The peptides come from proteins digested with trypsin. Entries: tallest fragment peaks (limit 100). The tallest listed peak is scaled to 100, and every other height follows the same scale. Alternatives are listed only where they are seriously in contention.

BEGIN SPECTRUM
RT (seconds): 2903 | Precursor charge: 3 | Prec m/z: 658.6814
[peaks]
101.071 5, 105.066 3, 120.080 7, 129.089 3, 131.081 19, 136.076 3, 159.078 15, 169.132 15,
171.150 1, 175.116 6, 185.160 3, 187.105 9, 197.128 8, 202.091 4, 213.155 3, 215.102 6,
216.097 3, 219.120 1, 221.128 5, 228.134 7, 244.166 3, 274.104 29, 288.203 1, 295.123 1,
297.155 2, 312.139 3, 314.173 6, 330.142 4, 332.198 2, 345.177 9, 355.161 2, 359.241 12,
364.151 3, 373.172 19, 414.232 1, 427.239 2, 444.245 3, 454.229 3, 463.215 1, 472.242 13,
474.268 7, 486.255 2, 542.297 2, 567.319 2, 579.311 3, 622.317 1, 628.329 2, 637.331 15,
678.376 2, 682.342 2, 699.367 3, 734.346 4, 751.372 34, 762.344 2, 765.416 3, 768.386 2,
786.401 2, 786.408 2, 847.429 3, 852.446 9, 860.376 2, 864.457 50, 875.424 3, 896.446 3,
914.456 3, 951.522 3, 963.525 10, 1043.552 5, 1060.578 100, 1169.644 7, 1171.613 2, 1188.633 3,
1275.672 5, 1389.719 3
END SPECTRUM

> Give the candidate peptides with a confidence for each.
SADVVLNSQPVLNYDALR
Certainty: 99%

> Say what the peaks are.
  101.071 imm Q
  131.081 a2
  136.076 imm Y
  159.078 b2
  169.132 PV-CO internal
  175.116 y1
  197.128 PV internal
  215.102 DV internal
  216.097 SQ internal
  228.134 LN internal
  274.104 b3
  288.203 y2
  314.173 DVV internal
  330.142 NSQ internal
  345.177 a4
  355.161 b4-H2O
  359.241 y3
  373.172 b4
  414.232 VLNS internal
  444.245 a5
  454.229 b5-H2O
  472.242 b5
  474.268 y4
  567.319 b6-H2O
  637.331 y5
  682.342 b7-NH3
  699.367 b7
  734.346 y6-NH3
  751.372 y6
  768.386 b8-H2O
  786.401 b8
  847.429 y7-NH3
  864.457 y7
  896.446 b9-H2O
  914.456 b9
  963.525 y8
  1043.552 y9-NH3
  1060.578 y9
  1171.613 y10-NH3
  1188.633 y10
  1275.672 y11
  1389.719 y12

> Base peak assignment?
The m/z 1060.578 peak is y9, meaning the last 9 residues (PVLNYDALR), charge 1+.